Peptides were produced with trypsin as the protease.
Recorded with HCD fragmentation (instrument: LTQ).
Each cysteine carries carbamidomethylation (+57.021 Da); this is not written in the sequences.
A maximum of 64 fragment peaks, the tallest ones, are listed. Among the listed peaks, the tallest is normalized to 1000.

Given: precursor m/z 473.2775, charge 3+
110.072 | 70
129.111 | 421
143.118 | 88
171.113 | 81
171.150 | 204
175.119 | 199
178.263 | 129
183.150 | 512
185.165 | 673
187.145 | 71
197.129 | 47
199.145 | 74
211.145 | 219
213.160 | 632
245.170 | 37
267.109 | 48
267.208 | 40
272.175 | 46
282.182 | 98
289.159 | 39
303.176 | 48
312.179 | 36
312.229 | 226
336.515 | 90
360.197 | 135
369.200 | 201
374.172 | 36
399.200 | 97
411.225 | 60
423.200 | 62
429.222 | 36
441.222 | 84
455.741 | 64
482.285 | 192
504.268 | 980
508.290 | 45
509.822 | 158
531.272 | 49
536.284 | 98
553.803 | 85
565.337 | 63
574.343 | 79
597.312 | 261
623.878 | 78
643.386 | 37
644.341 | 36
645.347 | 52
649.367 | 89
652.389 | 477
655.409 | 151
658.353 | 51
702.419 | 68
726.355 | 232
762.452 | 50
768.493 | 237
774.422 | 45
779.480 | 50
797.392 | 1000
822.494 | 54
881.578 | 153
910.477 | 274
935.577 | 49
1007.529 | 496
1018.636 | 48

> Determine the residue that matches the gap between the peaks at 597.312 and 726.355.
Observed difference: 129.043. Matching residue: glutamate (E). Residue mass: 129.043.

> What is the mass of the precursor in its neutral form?
The m/z less the proton mass (1.00728), all multiplied by 3, is 1416.811 Da.

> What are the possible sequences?
VLVVPIAEGVHER
How sure: almost certain, 99%

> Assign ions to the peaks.
y1 (175.119), y3 (441.222), y5 (597.312), y6 (726.355), y7 (797.392), y7^2+ (399.200), y8 (910.477), y8^2+ (455.741), y9 (1007.529), y9^2+ (504.268), y10^2+ (553.803), b2 (213.160), b3 (312.229), a2 (185.165), internal-VV-28 (171.150), internal-PI-28 (183.150), internal-VP (197.129), internal-VV (199.145), internal-PI (211.145), internal-HE (267.109), internal-PIA (282.182), internal-PIAE (411.225), internal-EGVH (423.200), immonium H (110.072)

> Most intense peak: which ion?
The identity of the m/z 797.392 peak is y7: the last 7 residues (AEGVHER), charge 1+.

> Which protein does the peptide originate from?
Probable acetyltransferase protein (RHE_CH03060, Q2K5Q9), residues 145 to 157.

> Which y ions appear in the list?
y1, y3, y5, y6, y7, y8, y9 and y10.